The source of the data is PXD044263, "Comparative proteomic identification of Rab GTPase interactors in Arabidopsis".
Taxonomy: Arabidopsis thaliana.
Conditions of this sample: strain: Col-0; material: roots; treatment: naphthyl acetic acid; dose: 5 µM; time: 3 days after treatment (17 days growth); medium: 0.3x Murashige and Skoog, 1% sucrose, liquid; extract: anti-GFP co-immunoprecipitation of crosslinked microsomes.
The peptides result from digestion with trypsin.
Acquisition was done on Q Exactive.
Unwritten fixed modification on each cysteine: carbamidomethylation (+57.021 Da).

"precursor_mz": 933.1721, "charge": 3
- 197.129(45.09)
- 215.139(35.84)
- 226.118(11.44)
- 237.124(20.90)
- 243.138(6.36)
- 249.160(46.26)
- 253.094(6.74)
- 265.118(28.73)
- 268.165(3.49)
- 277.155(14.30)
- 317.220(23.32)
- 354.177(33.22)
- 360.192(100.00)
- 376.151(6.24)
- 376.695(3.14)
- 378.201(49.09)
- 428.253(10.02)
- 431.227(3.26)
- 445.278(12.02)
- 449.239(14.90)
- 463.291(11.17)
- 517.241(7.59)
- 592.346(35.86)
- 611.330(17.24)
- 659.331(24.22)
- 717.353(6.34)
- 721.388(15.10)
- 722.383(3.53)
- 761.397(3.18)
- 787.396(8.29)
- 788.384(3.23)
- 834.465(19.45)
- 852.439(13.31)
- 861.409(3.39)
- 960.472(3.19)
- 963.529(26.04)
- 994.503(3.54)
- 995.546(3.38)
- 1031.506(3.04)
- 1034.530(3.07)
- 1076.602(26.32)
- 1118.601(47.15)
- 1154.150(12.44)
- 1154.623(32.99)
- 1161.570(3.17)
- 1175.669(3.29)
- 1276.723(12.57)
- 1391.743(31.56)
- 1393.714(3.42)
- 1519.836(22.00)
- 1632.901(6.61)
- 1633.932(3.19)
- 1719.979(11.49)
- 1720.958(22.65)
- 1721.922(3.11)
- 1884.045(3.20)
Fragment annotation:
197.129: b2-H2O
215.139: b2
226.118: int. PAG
237.124: int. TY-CO
249.160: int. YI-CO
265.118: int. TY
277.155: int. YI
317.220: y3
354.177: int. PAGQ
360.192: b3-H2O
378.201: b3
428.253: y4-NH3
445.278: y4
449.239: int. TYIA
517.241: int. PAGQY
592.346: y5
721.388: y6
761.397: b14^2+
834.465: y7
852.439: b16-H2O^2+
963.529: y8
1076.602: y9
1118.601: y20^2+
1175.669: y10
1276.723: y11
1391.743: y12
1519.836: y13
1632.901: y14
1719.979: y15
1721.922: b16
Peptide matches:
1. ITYIAPAGQYSLKDTVIELEFQGIK - strong
PTMs: none | Monoisotopic mass: 2796.4949 Da | Precursor error: -0.2 ppm | Explained intensity: 78% | Bonds covered: 16 of 24 | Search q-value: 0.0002 | Neutral mass: 2796.494 Da | Order not fixed by the main ion series: I1-T2, I4-A5, P6-Y10, G23-K25